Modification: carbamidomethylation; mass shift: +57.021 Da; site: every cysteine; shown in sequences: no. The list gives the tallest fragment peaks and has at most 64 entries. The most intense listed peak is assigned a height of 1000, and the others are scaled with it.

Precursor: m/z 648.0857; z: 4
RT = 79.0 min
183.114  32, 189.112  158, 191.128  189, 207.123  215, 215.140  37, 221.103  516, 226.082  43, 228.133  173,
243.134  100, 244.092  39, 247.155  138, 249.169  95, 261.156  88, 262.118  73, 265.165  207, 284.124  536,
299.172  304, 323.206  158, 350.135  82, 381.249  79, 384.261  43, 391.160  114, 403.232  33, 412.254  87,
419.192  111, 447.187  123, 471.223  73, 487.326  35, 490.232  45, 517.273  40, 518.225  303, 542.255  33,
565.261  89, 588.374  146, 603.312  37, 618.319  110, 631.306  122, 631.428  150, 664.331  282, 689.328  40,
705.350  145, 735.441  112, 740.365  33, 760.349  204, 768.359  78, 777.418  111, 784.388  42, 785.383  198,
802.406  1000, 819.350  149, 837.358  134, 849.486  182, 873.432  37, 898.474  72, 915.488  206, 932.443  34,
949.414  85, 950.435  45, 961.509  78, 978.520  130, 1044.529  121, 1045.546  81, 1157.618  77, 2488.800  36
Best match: LNAIFNEIPADYAIELPSTNAANK, confident, 99%
Elemental formula: C116H181N29O38
Precursor mass error: +0.6 ppm
Matched intensity: 49%
Bond coverage: 12 of 23
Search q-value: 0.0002
Order not shown by the fragments: L1-N2, F5-E7, P9-A13, E15-P17, N23-K24
Peak identities: b7 (802.406) | int(PAD) (284.124) | b3 (299.172) | int(PADYA) (518.225) | b8 (915.488) | b7-NH3 (785.383) | b2 (228.133) | y7 (705.350) | int(PADY) (447.187) | int(PADYAI) (631.306) | y10 (1044.529) | int(FNE) (391.160) | y6 (618.319) | y2 (261.156) | b4 (412.254) | int(ADY) (350.135) | y10 13C (1045.546) | y11 (1157.618) | int(PSTNA) (471.223) | b8-NH3 (898.474) | a4 (384.261) | b7-H2O (784.388) | y5 (517.273) | int(PSTNAA) (542.255) | y4 (403.232)

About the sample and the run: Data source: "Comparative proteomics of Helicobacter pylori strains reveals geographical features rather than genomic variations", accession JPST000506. Sample conditions: organism: Helicobacter pylori. Proteins were digested with trypsin.